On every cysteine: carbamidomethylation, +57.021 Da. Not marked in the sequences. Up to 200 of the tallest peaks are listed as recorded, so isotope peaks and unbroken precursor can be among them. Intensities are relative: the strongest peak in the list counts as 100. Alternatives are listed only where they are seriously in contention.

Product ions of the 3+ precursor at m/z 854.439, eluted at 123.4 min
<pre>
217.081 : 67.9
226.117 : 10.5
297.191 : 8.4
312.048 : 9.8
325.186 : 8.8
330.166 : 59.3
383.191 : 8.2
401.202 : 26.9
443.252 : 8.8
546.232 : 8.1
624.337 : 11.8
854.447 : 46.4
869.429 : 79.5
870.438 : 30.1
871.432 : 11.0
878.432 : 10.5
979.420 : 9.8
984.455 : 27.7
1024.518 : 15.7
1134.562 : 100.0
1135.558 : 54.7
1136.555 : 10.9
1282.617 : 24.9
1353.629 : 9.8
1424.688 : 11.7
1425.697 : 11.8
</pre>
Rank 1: SEILAPAGVGLEAAGLQDPGHGAMTAK [0.90]
Elemental formula: C110H181N31O37S
Protein: Rab11 family-interacting protein 5 (RAB11FIP5, F7AFF0)
Location: 560-586
Observed mass: 2560.295 Da
Order not shown by the fragments: S1-E2, P6-E12, G15-Q17, P19-K27
Assignments:
- 217.08: b2
- 226.12: int. PAG
- 325.19: int. PAGV
- 330.17: b3
- 443.25: b4
- 869.43: y9
- 870.44: y9 M+1
- 984.46: y10
- 1024.52: y22^2
- 1282.62: y13
- 1424.69: y15
- 1425.70: y15 M+1

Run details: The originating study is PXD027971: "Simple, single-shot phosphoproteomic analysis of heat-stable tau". The study's record names Macaca mulatta and Rattus norvegicus. Sample details: material: dorsolateral prefrontal cortex; time: 7 years of age; age group: young; extract: heat-stable fraction, total lysate (unenriched). The digestion used trypsin. Instrument = Q Exactive.